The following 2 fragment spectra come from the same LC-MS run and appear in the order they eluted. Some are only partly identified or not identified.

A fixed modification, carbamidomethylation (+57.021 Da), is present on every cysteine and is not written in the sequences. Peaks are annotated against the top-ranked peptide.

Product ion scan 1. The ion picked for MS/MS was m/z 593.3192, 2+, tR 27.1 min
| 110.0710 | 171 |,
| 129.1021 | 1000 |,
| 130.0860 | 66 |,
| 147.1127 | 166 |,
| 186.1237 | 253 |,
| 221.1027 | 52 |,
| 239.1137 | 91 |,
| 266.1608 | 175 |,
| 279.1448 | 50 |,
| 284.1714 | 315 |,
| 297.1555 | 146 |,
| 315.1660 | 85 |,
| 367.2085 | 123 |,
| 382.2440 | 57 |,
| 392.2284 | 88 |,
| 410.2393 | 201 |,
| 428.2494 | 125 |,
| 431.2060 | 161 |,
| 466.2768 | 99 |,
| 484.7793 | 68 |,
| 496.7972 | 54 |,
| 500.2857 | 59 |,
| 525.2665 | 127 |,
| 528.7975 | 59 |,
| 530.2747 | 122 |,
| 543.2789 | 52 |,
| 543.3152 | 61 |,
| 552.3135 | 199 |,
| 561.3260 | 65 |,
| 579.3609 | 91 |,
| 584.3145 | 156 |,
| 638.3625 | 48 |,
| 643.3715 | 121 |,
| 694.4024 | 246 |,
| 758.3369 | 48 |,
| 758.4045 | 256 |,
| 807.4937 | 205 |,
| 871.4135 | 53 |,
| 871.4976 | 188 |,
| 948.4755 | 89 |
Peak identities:
147.11 → y(1)
284.17 → y(2)
431.21 → y(3)
530.27 → y(4)
500.29 → y(8)++
528.80 → y(9)++
315.17 → b(3)
428.25 → b(4)
543.28 → b(5)
129.10 → y(1)-H2O
130.09 → y(1)-NH3
266.16 → y(2)-H2O
367.21 → y(3)-CH4SO
466.28 → y(4)-CH4SO
579.36 → y(5)-CH4SO
496.80 → y(9)-CH4SO++
297.16 → b(3)-H2O
410.24 → b(4)-H2O
525.27 → b(5)-H2O
584.31 → precursor-H2O++
110.07 → immonium H
First choice: EGKLDIVM(+15.99)HK, very high

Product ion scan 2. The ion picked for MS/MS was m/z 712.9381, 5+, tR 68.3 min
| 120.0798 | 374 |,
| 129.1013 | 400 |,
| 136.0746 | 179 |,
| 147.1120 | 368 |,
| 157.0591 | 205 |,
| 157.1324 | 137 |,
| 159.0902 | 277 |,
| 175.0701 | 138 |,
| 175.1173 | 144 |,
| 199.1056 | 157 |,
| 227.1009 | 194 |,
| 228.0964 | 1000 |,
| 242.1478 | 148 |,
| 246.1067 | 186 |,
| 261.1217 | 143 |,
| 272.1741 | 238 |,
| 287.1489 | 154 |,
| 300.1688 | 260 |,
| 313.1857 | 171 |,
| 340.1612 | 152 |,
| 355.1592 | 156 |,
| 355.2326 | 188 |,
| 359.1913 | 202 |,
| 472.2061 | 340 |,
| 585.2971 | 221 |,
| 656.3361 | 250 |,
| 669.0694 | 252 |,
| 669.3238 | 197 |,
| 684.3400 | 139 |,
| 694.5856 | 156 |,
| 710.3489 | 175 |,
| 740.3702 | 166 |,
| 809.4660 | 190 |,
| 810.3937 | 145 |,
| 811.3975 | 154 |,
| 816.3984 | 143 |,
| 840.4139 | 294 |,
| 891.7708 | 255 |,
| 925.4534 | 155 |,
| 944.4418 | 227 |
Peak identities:
175.12 → y(1)
472.21 → y(3)
585.30 → y(4)
175.07 → b(2)
246.11 → b(3)
359.19 → b(4)
157.06 → b(2)-H2O
228.10 → b(3)-H2O
313.19 → ALQ internal
355.16 → PEQ internal
120.08 → immonium F
136.07 → immonium Y
159.09 → immonium W
First choice: SSALQWLTPEQTSGKEHPYLFSQCQ(+0.98)AIHCR, very low or SSALQWLTPEQ(+0.98)TSGKEHPYLFSQCQAIHCR, very low or SSALQ(+0.98)WLTPEQTSGKEHPYLFSQCQAIHCR, very low or SSALQWLTPEQTSGKEHPYLFSQ(+0.98)CQAIHCR, very low

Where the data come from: organism=Homo sapiens. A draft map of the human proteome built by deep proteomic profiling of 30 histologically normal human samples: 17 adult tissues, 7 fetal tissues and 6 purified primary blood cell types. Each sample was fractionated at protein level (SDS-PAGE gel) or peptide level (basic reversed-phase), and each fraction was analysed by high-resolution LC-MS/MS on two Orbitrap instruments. Conditions of this sample: clinical group: histologically normal; time: adult; material: pancreas; extract: SDS-PAGE gel protein fractionation; method: gel fractionation, LTQ Orbitrap Elite; fraction: 12. Protein cleavage by trypsin. Precursor fragmentation: HCD.